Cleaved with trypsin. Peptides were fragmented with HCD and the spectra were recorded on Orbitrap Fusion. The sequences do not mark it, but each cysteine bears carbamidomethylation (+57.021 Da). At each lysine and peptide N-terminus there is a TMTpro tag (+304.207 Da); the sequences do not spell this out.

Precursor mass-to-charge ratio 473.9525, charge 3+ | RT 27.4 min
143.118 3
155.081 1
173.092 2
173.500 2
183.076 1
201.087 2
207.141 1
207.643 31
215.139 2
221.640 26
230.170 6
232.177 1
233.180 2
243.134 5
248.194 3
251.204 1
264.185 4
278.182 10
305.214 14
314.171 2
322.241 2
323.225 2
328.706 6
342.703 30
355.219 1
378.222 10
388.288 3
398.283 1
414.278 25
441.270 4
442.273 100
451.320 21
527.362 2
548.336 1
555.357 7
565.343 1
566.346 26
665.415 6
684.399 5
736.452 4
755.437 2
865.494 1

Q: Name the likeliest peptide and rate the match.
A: HIEAVDK - 0.99

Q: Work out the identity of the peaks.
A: 173.092 -> int. EA-CO, 183.076 -> int. EA-H2O, 201.087 -> int. EA, 215.139 -> int. IE-CO, 221.640 -> b1++, 243.134 -> int. IE, 278.182 -> b2++, 305.214 -> intact tag, 314.171 -> int. IEA, 342.703 -> b3++, 378.222 -> b4++, 414.278 -> a1, 442.273 -> b1, 451.320 -> y1, 527.362 -> a2, 548.336 -> y2-H2O, 555.357 -> b2, 566.346 -> y2, 665.415 -> y3, 684.399 -> b3, 736.452 -> y4, 755.437 -> b4, 865.494 -> y5

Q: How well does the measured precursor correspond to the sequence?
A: A theoretical m/z of 473.9532 puts the error at -1.5 ppm.

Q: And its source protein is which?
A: Zinc finger protein 638 (Zfp638, A0ABK0LYF2), residues 693 to 699; it is shared, with other genes numbering 1.